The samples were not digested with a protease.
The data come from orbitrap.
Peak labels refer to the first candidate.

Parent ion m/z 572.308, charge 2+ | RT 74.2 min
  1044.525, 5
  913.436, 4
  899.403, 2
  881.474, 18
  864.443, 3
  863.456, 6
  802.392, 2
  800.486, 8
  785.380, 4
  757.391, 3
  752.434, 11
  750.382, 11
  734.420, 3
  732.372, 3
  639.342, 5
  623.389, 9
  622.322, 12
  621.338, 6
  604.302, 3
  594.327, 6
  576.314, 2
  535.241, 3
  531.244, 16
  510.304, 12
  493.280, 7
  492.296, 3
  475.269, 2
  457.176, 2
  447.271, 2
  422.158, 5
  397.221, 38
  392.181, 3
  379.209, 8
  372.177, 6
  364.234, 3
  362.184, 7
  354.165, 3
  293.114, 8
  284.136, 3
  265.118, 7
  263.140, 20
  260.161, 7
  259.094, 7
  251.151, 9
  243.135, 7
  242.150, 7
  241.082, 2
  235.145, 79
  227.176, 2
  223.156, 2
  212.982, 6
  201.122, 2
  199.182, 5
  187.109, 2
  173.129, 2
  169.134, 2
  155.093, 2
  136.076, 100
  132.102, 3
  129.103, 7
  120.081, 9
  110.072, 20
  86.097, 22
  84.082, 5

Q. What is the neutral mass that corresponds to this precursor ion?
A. 1142.601 Da, i.e. (m/z − 1.00728) × 2.

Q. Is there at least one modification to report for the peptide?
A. Nope.

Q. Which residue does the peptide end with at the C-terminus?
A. Leucine or isoleucine, symbol L/I.

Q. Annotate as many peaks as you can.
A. y1+ (132.102), y2+ (260.161), y3+ (397.221), y4+ (510.304), y5+ (623.389), y6+ (752.434), y7+ (881.474), b2+ (263.140), b3+ (392.181), y2-H2O+ (242.150), y2-NH3+ (243.135), y3-H2O+ (379.209), y4-H2O+ (492.296), y4-NH3+ (493.280), y6-H2O+ (734.420), y7-H2O+ (863.456), y7-NH3+ (864.443), a2+ (235.145), int. IL-CO (199.182), int. LH-CO (223.156), int. IL (227.176), int. EE-H2O (241.082), int. LH (251.151), int. EE (259.094), int. YE-CO (265.118), int. YE (293.114), int. EEI-H2O (354.165), int. ILH (364.234), int. EEI (372.177), int. YEE (422.158), int. YEEI (535.241), immonium L/I (86.097), immonium H (110.072), immonium Y (136.076)

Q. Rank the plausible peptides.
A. VYEEILHQI
Confidence in the match: 0.99